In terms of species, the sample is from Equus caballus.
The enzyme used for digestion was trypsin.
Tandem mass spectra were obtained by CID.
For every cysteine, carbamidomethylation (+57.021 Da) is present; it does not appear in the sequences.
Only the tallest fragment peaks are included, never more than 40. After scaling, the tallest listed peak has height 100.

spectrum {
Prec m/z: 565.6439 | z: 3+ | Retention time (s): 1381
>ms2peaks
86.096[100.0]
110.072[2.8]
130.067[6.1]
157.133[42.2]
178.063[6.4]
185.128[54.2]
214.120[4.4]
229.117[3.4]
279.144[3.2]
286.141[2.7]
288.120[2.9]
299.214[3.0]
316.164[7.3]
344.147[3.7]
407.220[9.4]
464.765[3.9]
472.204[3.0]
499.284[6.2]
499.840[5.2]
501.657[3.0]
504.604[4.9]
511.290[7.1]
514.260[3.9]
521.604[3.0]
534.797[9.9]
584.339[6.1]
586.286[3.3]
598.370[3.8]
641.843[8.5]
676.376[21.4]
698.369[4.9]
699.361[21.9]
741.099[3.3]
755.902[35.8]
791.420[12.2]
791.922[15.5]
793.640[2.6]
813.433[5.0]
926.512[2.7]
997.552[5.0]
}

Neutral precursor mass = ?
Subtract 1.00728 from the m/z and multiply the result by 3: 1693.910 Da.

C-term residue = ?
That is arginine (R).

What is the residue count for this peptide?
16 amino acid residues.

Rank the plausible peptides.
#1 LALDDVAALHGPIAYR, confident, 99%

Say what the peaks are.
Imm-L/I 86.096 | b2 185.128 | a2 157.133 | y14(2+) 755.902 | y13(2+) 699.361 | y6 676.376 | y15(2+) M+1 791.922 | y15(2+) 791.420 | y10(2+) 534.797 | y7(2+) 407.220 | y12(2+) 641.843 | y9(2+) 499.284 | y11(2+) 584.339 | y9 997.552 | y7 813.433 | b7 698.369 | int(LDD) 344.147 | int(LD) 229.117 | Imm-H 110.072 | int(DVA) 286.141 | y8 926.512